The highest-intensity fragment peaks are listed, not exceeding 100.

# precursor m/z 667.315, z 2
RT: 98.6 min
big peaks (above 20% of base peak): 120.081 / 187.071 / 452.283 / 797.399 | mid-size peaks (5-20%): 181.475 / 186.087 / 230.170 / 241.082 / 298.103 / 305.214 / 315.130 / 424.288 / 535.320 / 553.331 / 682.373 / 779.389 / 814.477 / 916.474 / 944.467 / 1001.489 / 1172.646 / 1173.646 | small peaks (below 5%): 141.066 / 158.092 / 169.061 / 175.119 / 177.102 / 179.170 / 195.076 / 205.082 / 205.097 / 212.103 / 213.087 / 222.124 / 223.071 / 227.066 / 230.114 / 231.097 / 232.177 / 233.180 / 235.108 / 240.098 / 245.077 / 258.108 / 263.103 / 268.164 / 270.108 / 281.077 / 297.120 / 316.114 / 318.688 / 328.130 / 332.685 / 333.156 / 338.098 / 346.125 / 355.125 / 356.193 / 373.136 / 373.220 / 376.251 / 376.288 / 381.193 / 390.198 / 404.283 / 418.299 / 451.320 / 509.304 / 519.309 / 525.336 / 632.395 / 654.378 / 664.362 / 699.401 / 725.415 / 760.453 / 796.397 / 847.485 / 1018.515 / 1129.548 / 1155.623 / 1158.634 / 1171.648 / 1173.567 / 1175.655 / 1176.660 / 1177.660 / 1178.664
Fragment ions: 205.082 is y_2 +EG | 452.283 is b_1 +[+304.2071]-F | 553.331 is b_2 +T | 682.373 is b_3 +E | 797.399 is b_4 +D | 944.467 is b_5 +F | 1001.489 is b_6 +G | 1129.548 is b_7 +Q | 187.071 is y_2-18 | 315.130 is y_3-18 | 316.114 is y_3-17 | 373.136 is y_4-17 | 535.320 is b_2-18 | 664.362 is b_3-18 | 779.389 is b_4-18 | 424.288 is a_1 | 525.336 is a_2 | 654.378 is a_3 | 916.474 is a_5 | 158.092 is internal GQ-28 | 177.102 is internal FG-28 | 186.087 is internal GQ | 205.097 is internal FG | 213.087 is internal TE-18 | 227.066 is internal ED-18 | 230.114 is internal QE-28 | 231.097 is internal TE | 235.108 is internal DF-28 | 240.098 is internal QE-18 | 245.077 is internal ED | 258.108 is internal QE | 263.103 is internal DF | 333.156 is internal FGQ | 346.125 is internal TED | 120.081 is immonium F | 305.214 is cleaved tag
First choice: [+304.2071]-FTEDFGQEG
Reliability: almost certain, 99%
Elemental formula: C53[13C]7H85N11[15N]2O21
Matched intensity: 69%
Backbone bonds with an ion: 7 of 8
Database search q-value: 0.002
Order not shown by the fragments: E8-G9

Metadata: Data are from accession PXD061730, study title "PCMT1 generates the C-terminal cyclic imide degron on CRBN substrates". The study's record names Homo sapiens and Mus musculus. The study tests whether the enzyme PCMT1 forms the C-terminal cyclic imide degron recognised by cereblon (CRBN), and how PCMT1 and CRBN regulate substrates such as GLUL and PPA1. The deposited runs are high-pH fractions of one TMT-multiplexed proteome of hippocampus from wild-type and Crbn knockout mice, with 4 mice per genotype. The sample: run type: fraction series; material: hippocampus; tmt channels: wild type and Crbn knockout mice (4 each); fraction: 10. Enzyme used for proteolysis: trypsin. Data were collected with HCD fragmentation on Orbitrap Eclipse.